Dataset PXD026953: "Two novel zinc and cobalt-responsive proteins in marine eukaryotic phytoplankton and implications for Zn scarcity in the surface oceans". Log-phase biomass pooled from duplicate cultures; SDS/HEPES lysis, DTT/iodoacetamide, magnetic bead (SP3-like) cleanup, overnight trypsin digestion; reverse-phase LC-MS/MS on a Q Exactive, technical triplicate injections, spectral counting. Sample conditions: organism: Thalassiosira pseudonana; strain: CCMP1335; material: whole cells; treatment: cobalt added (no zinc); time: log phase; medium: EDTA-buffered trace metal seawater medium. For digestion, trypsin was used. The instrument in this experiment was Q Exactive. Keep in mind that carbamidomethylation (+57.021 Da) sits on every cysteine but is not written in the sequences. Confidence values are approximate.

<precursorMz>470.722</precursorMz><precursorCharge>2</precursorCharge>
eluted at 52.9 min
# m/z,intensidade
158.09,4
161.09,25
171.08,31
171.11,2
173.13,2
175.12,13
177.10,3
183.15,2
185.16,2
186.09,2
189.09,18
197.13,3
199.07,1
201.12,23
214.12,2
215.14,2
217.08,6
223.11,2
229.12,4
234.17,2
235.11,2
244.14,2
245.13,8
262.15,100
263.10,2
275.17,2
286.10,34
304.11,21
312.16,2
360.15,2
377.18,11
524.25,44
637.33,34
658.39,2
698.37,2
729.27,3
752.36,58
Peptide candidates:
1. STDIFDSR, secure
PTMs: none; Chemical formula: C39H61N11O16; Monoisotopic mass: 939.4298 Da; Intensity explained: 93%; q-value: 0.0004; From protein: Uncharacterized protein (THAPSDRAFT_21348, B8BUT8); Observed mass: 939.429 Da; Order not shown by the fragments: S1-T2
Fragment ions: 158.09 -> y1-NH3; 161.09 -> a2; 171.08 -> b2-H2O; 175.12 -> y1; 189.09 -> b2; 199.07 -> internal-TD-H2O; 201.12 -> internal-DI-CO; 217.08 -> internal-TD; 229.12 -> internal-DI; 235.11 -> internal-FD-CO; 244.14 -> y2-H2O; 245.13 -> y2-NH3; 262.15 -> y2; 263.10 -> internal-FD; 286.10 -> b3-H2O; 304.11 -> b3; 360.15 -> y3-NH3; 377.18 -> y3; 524.25 -> y4; 637.33 -> y5; 752.36 -> y6